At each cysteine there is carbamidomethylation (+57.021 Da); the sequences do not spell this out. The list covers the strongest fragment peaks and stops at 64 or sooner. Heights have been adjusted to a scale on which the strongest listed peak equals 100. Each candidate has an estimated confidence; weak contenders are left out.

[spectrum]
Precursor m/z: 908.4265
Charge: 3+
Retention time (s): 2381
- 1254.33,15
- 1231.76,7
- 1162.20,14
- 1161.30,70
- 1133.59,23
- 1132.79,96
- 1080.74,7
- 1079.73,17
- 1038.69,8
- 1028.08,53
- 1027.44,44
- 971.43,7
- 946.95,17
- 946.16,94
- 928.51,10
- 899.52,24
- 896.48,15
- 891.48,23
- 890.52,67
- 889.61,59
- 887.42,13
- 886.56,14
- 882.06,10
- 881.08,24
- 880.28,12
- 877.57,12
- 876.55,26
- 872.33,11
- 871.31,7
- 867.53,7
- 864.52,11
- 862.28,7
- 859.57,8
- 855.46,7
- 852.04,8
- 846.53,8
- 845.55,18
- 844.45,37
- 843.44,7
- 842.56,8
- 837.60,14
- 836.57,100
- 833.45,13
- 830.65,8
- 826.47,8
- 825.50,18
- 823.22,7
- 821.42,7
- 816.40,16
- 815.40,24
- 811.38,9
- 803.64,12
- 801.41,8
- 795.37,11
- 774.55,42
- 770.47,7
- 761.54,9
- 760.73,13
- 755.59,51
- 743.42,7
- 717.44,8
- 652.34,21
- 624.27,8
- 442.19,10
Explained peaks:
624.27 → y10²⁺
760.73 → y13²⁺ +SGE
825.50 → y14²⁺ +E
889.61 → y15²⁺ +Q
946.16 → y16²⁺ +I
1027.44 → y17²⁺ +Y
1132.79 → y19²⁺ +PL
755.59 → y19³⁺
1161.30 → y20²⁺ +G
774.55 → y20³⁺
1254.33 → y21²⁺ +W
836.57 → y21³⁺
833.45 → b7
803.64 → b14²⁺
867.53 → b15²⁺ +Q
844.45 → y7-NH3
442.19 → b4-H2O
652.34 → b6-H2O
815.40 → b7-H2O
928.51 → b8-H2O
816.40 → b7-H2O M+1
845.55 → y7-NH3 M+1
Ranking: {"ESWGPLYIQESGEEQEFAQDPRK": "90%"}
PTMs: none
Precursor mass error: +2.4 ppm
Intensity explained: 57%
Bonds covered: 11 of 22
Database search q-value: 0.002
Neutral mass: 2722.258 Da
Termini: one end was not made by the enzyme

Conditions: Recorded for this sample: run type: standard; material: synthetic tryptic peptide pool. Spectra from Orbitrap Fusion ETD, fragmentation method CID. The fragment scans are low resolution (about ±0.5 m/z). Source: synthetic peptides.